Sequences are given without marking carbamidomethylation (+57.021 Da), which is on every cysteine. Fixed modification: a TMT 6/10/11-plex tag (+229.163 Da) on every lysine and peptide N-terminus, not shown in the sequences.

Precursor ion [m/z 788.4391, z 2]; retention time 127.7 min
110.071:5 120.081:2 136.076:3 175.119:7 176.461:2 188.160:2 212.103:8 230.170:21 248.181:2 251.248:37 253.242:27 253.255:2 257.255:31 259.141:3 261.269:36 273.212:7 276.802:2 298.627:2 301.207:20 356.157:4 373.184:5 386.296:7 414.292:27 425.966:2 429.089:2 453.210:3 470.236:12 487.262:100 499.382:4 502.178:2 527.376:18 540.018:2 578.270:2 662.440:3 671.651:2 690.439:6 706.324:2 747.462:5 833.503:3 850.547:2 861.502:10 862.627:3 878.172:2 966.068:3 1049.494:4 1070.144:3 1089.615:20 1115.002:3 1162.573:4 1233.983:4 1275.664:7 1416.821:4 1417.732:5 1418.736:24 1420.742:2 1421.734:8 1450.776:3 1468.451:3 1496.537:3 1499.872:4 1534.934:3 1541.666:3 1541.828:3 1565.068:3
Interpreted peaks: 136.076 is imm. Y, 175.119 is y1, 212.103 is internal-PN, 230.170 is intact tag, 259.141 is y2-17, 273.212 is a1, 301.207 is b1, 373.184 is y3-17, 386.296 is a2, 414.292 is b2, 470.236 is y4-17, 487.262 is y4, 499.382 is a3, 527.376 is b3, 662.440 is a4, 690.439 is b4, 747.462 is b5, 833.503 is a6, 861.502 is b6, 1049.494 is y9, 1089.615 is b8, 1275.664 is y11
Rank 1: ALLYGNLDPNTR, 0.99
Modifications: only the fixed ones
Molecular formula: C67[13C]4H115N18[15N]O21
Monoisotopic mass: 1574.8619 Da
Protein: Dynein heavy chain 1, cytosolic (MGAL_10B028898, A0A8B6BRE7)
Position in protein: 357-368

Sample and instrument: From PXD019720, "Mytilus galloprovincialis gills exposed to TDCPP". In terms of species, the sample is from Mytilus galloprovincialis. The digest was prepared with trypsin. Measurements were performed with LTQ Orbitrap Elite as the instrument.